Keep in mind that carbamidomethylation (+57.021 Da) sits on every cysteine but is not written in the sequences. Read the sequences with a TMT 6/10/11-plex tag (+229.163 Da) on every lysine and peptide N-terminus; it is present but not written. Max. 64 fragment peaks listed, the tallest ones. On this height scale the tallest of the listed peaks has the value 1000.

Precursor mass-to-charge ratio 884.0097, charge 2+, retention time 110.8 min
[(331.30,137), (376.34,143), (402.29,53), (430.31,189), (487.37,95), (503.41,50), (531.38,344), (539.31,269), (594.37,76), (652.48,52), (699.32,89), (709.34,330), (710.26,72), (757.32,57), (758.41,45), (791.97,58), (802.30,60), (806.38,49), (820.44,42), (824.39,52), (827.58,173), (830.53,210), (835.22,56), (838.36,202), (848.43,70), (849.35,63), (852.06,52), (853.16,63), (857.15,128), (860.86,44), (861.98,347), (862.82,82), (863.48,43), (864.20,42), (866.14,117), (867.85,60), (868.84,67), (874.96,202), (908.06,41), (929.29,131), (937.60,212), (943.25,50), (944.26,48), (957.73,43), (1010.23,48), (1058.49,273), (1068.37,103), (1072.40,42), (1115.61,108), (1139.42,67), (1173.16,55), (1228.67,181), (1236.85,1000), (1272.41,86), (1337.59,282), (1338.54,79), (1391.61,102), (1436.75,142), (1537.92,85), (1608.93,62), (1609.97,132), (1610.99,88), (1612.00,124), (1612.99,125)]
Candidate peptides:
1) TVTPAMVEGIYK 0.99
Modified residues: only the fixed ones | Mass error: -0.3 ppm | Backbone bonds with an ion: 10 of 11 | Protein match: Calmodulin-regulated spectrin-associated protein 3 (CAMSAP3, Q9P1Y5) | Protein positions: 1192-1203 | Protein's organism: Homo sapiens | Observed mass: 1766.005 Da | Order taken from the database: P4-A5
Labelled peaks: 376.34: y1 +K, 539.31: y2 +Y, 652.48: y3 +I, 709.34: y4 +G, 838.36: y5 +E, 937.60: y6 +V, 1068.37: y7 +M, 1236.85: y9 +PA, 1337.59: y10 +T, 1436.75: y11 +V, 331.30: b1 +T, 430.31: b2 +V, 531.38: b3 +T, 699.32: b5 +PA, 830.53: b6 +M, 929.29: b7 +V, 1058.49: b8 +E, 1115.61: b9 +G, 1228.67: b10 +I, 1391.61: b11 +Y, 820.44: y5-H2O, 402.29: a2, 503.41: a3, 874.96: precursor-H2O²⁺, 710.26: y4+i, 1338.54: y10+i

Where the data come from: organism=Homo sapiens. The study tests whether modulating Wnt signalling (WNT3A, WNT4, WNT5A, WNT5B, WNT5A plus WNT5B, or the tankyrase inhibitor G007-LK) helps hiPSC-derived stage 7 insulin-producing cells mature toward adult human islets. Cells from three hiPSC lines at stages S6, S7 day 7, S7 day 14 and Wnt-modulated S7 cells, together with pooled adult human islets, were compared by TMT 11-plex global proteomics. Each LC-MS run is one basic-pH fraction of a multiplexed pool, so each run holds all conditions. Cells and islets lysed, FASP digestion, TMT 11-plex labelling, offline basic pH reversed-phase fractionation into 12 fractions; nanoLC (Accucore C18, 2.5 h gradient) on Orbitrap Fusion with multi-notch SPS-MS3 quantification. Conditions of this sample: run type: fraction series; material: hiPSC-derived pancreatic endocrine cells and adult pancreatic islets (mixed in TMT pool); extract: basic pH reversed-phase peptide fraction. The digest was prepared with trypsin. Mass spectrometer: Orbitrap Fusion. Fragmentation method: CID. Fragment tolerance: 0.5 m/z.